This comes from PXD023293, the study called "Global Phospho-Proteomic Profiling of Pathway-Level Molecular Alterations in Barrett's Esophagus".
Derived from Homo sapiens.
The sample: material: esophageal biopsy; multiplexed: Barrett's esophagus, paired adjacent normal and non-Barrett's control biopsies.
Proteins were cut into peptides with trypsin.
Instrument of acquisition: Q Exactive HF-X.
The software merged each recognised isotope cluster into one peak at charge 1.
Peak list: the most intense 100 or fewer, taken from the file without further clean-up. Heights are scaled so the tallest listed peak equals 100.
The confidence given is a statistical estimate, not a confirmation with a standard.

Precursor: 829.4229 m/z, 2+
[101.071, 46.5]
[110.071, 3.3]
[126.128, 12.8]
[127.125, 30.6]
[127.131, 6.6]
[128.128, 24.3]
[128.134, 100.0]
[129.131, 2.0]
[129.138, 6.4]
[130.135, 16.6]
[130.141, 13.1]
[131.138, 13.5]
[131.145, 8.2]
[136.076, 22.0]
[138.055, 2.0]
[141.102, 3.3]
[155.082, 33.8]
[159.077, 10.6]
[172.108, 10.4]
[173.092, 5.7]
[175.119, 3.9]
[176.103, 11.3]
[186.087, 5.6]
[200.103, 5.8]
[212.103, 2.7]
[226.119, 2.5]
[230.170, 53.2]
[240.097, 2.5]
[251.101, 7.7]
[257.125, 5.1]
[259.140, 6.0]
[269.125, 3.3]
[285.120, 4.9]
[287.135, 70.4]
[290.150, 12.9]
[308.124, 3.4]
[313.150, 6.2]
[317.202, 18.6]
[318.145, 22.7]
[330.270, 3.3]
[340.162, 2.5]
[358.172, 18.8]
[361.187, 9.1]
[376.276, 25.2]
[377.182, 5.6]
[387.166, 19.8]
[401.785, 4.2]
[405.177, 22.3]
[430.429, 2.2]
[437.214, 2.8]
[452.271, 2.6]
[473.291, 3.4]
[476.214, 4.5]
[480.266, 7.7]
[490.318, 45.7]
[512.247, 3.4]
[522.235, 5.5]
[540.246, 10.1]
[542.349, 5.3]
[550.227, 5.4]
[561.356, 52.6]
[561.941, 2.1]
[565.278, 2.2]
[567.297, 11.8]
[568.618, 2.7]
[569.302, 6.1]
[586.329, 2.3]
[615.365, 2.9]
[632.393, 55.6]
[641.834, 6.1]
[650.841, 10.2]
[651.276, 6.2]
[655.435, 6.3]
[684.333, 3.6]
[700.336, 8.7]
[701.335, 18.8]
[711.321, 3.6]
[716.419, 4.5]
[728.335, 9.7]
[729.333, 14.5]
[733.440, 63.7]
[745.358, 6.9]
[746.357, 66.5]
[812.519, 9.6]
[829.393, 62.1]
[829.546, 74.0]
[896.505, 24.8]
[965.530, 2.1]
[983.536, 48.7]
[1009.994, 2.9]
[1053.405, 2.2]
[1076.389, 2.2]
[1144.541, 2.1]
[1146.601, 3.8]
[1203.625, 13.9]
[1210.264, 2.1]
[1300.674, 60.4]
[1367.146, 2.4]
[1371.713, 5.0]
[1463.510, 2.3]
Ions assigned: y1 +K[TMT6plex] (376.276) | y2 +N (490.318) | y3 +A (561.356) | y4 +A (632.393) | y5 +T (733.440) | y6 +Y (896.505) | y7 +S (983.536) | y8 +Y (1146.601) | y9 +G (1203.625) | y10 +P (1300.674) | y10²⁺ (650.841) | y11 +A (1371.713) | b2 +TG (159.077) | b3 +Q (287.135) | b4 +A (358.172) | b6 +PG (512.247) | y2-NH3 (473.291) | y4-NH3 (615.365) | y5-NH3 (716.419) | y7-H2O (965.530) | y10-H2O²⁺ (641.834) | b3-H2O (269.125) | b4-H2O (340.162) | b5-H2O (437.214) | a3 (259.140) | internal-PG (155.082) | internal-QA-CO (172.108) | internal-TA (173.092) | internal-GQ (186.087) | internal-QA (200.103) | internal-APG (226.119) | internal-YS (251.101) | internal-GQA (257.125) | internal-GYS (308.124) | internal-PGY (318.145) | internal-PGYS (405.177) | Imm-Q (101.071) | Imm-Y (136.076) | tag ion (230.170) | reporter (126.128) | reporter (127.125) | reporter (127.131) | reporter (128.128) | reporter (128.134) | reporter (129.131) | reporter (129.138) | reporter (130.135) | reporter (130.141) | reporter (131.138) | reporter (131.145)
Top hit: TGQAPGYSYTAANK[TMT6plex]
How sure: 0.99
Modified residues: a TMT 6/10/11-plex tag on K14; Calculated monoisotopic mass: 1656.8310 Da; Intensity explained: 68%; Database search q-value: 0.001; Protein match: Cytochrome c (CYCS, P99999); Measured neutral mass: 1656.831 Da; Residues whose order the peaks leave open: T1-G2